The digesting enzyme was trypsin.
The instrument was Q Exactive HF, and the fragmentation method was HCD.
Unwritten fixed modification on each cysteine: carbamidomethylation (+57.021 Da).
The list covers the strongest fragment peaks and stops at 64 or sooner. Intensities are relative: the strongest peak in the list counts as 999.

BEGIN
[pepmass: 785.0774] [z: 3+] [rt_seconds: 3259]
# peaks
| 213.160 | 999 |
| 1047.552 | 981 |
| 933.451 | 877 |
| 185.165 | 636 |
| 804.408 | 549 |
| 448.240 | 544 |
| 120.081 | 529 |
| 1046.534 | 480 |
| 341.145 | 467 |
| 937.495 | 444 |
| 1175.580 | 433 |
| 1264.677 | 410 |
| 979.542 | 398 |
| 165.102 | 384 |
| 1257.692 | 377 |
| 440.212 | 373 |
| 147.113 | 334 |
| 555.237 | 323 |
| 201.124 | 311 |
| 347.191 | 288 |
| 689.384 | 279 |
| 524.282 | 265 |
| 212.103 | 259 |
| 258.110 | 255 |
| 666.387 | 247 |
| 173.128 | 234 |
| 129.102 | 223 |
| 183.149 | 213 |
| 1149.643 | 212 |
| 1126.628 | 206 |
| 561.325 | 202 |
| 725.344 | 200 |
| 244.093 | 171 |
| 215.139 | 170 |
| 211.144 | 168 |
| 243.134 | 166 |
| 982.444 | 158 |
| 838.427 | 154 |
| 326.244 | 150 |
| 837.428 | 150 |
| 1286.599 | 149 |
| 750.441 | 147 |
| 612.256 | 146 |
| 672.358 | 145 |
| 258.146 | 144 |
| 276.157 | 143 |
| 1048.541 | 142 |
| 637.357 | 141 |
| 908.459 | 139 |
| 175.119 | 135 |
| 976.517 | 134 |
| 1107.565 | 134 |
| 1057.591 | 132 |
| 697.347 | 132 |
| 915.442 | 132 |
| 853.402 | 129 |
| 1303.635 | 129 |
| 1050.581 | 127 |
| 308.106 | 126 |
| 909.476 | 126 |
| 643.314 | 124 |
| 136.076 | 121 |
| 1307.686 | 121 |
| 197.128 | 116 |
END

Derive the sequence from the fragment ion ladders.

The neutral mass calculated from the precursor m/z 785.0774 and charge 3+ is 2352.210 Da.

y ladder, read from the C-terminal end, beginning with water plus a proton (19.018):
y1 147.113: +128.095 = K
y2 276.157: +129.044 = E
y3 347.191: +71.034 = A
y4 448.240: +101.049 = T
y5 561.325: +113.085 = L/I
y6 689.384: +128.059 = Q
y7 804.408: +115.024 = D
y8 933.451: +129.043 = E
y9 1046.534: +113.083 = L/I
y10 1175.580: +129.046 = E
y11 1303.635: +128.055 = Q
Final y -> MH+: 1049.58 = a stretch of undetermined residues

b series read N-terminus first; origin at a proton (1.007):
b2 213.160: +212.153 = a gap consistent with L/I + V
b3 326.244: +113.084 = L/I
b(n) 666.387: +340.143 = a stretch of undetermined residues
b(n) 937.495: +271.108 = a stretch of undetermined residues
b(n) 1050.581: +113.086 = L/I
b(n) 1307.686: +257.105 = a gap consistent with A + W, or E + Q

Combined: <gap 212.153>L<gap 340.143><gap 271.108>LQELEDQLTAEK. These steps give only the mass of each gap. Leu and Ile weigh the same, so both are written L.

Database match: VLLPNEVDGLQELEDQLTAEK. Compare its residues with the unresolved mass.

212.153: VL, 212.152 by calculation
340.143: PNE, 340.138 by calculation
271.108: VDG, 271.117 by calculation
The whole peptide comes to 2352.206 Da, against 2352.210 measured.

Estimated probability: 99%
Marked peaks: 129.102 y1-H2O; 147.113 y1; 183.149 int LP-CO; 185.165 a2; 197.128 int LT-H2O; 211.144 int LP; 212.103 int PN; 213.160 b2; 215.139 int LT; 243.134 int EL; 244.093 int NE; 258.110 int QE; 258.146 y2-H2O; 276.157 y2; 326.244 b3; 341.145 int PNE; 347.191 y3; 440.212 int PNEV; 448.240 y4; 555.237 int PNEVD; 561.325 y5; 643.314 y11-H2O++; 666.387 b6; 672.358 y6-NH3; 689.384 y6; 804.408 y7; 915.442 y8-H2O; 933.451 y8; 937.495 b9; 1046.534 y9; 1050.581 b10; 1175.580 y10; 1286.599 y11-NH3; 1303.635 y11; 1307.686 b12